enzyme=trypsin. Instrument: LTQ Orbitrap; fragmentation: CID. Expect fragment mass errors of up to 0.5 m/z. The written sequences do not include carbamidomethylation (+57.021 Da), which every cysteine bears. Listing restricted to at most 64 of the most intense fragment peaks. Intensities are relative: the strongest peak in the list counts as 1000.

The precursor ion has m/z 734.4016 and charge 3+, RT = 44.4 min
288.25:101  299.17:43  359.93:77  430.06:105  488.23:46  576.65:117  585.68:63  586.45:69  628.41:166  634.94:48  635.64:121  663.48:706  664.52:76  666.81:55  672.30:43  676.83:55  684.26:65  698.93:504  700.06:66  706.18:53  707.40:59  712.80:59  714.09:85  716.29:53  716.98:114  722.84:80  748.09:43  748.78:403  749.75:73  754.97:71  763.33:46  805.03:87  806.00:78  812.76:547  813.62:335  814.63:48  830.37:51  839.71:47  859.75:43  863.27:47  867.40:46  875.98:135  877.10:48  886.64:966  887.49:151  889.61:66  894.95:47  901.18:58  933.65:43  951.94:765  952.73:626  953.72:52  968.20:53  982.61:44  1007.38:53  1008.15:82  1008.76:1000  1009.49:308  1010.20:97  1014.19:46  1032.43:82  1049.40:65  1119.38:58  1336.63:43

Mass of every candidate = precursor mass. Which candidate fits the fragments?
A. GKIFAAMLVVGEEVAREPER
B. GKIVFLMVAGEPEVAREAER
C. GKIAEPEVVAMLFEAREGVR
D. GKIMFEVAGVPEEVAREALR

D
Matching the b and y ions to the spectrum gives 9 for A, 5 for B, 4 for C and 20 for D.

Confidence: 0.99
Marked peaks: 288.25: y(2); 299.17: b(3); 430.06: b(4); 488.23: y(4); 576.65: y(10)-NH3(2+) or y(10)-H2O(2+); 663.48: y(12)(2+); 698.93: y(13)(2+); 706.18: b(6); 748.78: y(14)(2+); 805.03: b(7); 812.76: y(15)(2+); 886.64: y(16)(2+); 951.94: y(17)(2+); 1008.76: y(18)(2+); 1032.43: b(10)